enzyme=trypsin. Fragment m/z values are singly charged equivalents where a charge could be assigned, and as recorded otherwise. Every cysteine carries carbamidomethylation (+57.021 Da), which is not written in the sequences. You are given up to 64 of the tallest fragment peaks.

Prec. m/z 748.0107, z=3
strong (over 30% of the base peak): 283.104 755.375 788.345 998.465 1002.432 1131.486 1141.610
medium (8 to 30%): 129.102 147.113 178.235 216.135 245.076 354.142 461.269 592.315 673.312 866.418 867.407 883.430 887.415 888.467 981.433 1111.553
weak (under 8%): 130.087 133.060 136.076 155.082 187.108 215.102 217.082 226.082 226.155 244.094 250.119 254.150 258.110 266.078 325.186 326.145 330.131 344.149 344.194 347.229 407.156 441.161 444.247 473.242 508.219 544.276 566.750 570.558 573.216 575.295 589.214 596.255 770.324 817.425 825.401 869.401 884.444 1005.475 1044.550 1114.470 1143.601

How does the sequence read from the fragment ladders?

Converting the precursor at m/z 748.0107 (3+) to neutral mass gives 2241.010 Da.

Start at 19.018 (water plus a proton) and follow the y series from the C-terminus:
y1 147.113: +128.095 = K
y3 347.229: +200.116 = a gap (could be L/I + S, or T + V, in either order)
y4 461.269: +114.040 = N
y5 592.315: +131.046 = M
y6 755.375: +163.060 = Y
y7 883.430: +128.055 = Q
y8 998.465: +115.035 = D
y9 1111.553: +113.088 = L/I
From the last y ion up to MH+: 1130.46 = a stretch that the mass alone does not identify

Start at 1.007 (a proton) and follow the b series from the N-terminus:
b2 216.135: +215.128 = a gap (could be K + S, in either order)
b3 344.194: +128.059 = Q
b4 473.242: +129.048 = E
b5 544.276: +71.034 = A
b6 673.312: +129.036 = E
b7 788.345: +115.033 = D
b8 887.415: +99.070 = V
b9 1002.432: +115.017 = D
b10 1131.486: +129.054 = E

What the steps support is <gap 215.128>QEAEDVDELDQYMN<gap 200.116>K; they leave the rest open. Read L as L or I.

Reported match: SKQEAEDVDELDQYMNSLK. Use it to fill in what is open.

The gap of 215.128 is SK, calculated 215.127.
The gap of 200.116 is SL, calculated 200.116.
The peptide's calculated mass is 2241.011 Da.

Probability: 99%
Peak labels: 129.102: y1-H2O+ | 130.087: y1-NH3+ | 136.076: Imm-Y | 147.113: y1+ | 187.108: int(DV-CO) | 215.102: int(DV) | 216.135: b2+ | 217.082: int(ED-CO) | 244.094: int(DQ) | 245.076: int(ED) | 258.110: int(QE) | 330.131: int(EAE) | 344.149: int(EDV) | 344.194: b3+ | 347.229: y3+ | 407.156: int(DQY) | 444.247: y4-NH3+ | 461.269: y4+ | 473.242: b4+ | 544.276: b5+ | 575.295: y5-NH3+ | 592.315: y5+ | 673.312: b6+ | 755.375: y6+ | 770.324: b7-H2O+ | 788.345: b7+ | 866.418: y7-NH3+ | 869.401: b8-H2O+ | 883.430: y7+ | 887.415: b8+ | 981.433: y8-NH3+ | 998.465: y8+ | 1002.432: b9+ | 1111.553: y9+ | 1114.470: b10-NH3+ | 1131.486: b10+